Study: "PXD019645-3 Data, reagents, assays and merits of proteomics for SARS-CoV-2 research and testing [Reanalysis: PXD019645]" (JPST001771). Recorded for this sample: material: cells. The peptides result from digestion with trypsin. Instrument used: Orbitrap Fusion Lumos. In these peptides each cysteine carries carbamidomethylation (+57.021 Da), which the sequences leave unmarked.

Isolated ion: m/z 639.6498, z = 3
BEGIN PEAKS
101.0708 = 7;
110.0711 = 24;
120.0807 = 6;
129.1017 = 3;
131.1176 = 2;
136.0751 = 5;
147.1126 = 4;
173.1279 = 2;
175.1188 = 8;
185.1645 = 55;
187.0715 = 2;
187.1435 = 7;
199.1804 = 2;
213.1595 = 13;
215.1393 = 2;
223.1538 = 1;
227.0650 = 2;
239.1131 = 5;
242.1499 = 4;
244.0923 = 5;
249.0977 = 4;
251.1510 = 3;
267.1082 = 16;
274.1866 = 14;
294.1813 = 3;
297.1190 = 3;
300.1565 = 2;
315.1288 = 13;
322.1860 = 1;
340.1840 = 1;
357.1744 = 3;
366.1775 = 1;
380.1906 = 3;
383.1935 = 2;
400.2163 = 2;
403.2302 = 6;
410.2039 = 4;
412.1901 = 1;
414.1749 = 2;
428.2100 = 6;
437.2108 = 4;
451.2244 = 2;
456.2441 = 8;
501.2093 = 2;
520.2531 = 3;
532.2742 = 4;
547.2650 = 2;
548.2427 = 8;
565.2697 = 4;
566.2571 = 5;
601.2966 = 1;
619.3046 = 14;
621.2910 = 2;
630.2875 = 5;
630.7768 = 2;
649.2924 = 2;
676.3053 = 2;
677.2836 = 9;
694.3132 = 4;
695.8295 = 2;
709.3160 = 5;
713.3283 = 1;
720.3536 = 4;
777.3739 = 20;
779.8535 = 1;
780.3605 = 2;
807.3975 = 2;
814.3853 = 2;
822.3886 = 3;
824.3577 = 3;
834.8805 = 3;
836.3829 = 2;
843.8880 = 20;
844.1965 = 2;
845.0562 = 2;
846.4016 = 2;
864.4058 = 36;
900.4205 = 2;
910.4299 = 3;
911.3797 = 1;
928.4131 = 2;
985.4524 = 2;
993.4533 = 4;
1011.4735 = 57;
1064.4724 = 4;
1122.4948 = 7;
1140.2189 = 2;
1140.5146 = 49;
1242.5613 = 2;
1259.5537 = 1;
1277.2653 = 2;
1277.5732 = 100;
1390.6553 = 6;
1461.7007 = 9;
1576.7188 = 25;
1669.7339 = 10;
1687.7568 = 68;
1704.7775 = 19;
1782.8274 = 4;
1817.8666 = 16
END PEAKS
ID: VLQDAIHEFSGTSEEVR (confident)
Modified residues: none
Molecular formula: C82H129N23O30
Precursor mass error: +0.0 ppm
Share of listed intensity explained: 82%
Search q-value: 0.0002
Precursor neutral mass: 1915.928 Da
Marked peaks: y1 = 175.1188, y2 = 274.1866, y3 = 403.2302, y4 = 532.2742, y5 = 619.3046, y6 = 720.3536, y7 = 777.3739, y8 = 864.4058, y9 = 1011.4735, y10 = 1140.5146, y11 = 1277.5732, y12 = 1390.6553, y12 2+ = 695.8295, y13 = 1461.7007, y14 = 1576.7188, y15 = 1704.7775, y16 = 1817.8666, b2 = 213.1595, b4 = 456.2441, b15 2+ = 822.3886, y5-H2O = 601.2966, y8-H2O = 846.4016, y9-H2O = 993.4533, y10-H2O = 1122.4948, y11-H2O = 1259.5537, y11-H2O 2+ = 630.2875, y11-NH3 2+ = 630.7768, y14-H2O 2+ = 779.8535, y15-NH3 = 1687.7568, y15-H2O 2+ = 843.8880, a2 = 185.1645, internal DA = 187.0715, internal IH-CO = 223.1538, internal HE-CO = 239.1131, internal LQ = 242.1499, internal QD = 244.0923, internal HE-H2O = 249.0977, internal IH = 251.1510, internal HE = 267.1082, internal DAI = 300.1565, internal QDA = 315.1288, internal AIH = 322.1860, internal LQD = 357.1744, internal IHE = 380.1906, internal HEF = 414.1749, internal DAIH = 437.2108, internal HEFS = 501.2093, immonium Q = 101.0708, immonium H = 110.0711, immonium F = 120.0807, y14-H2O 2+ 13C = 780.3605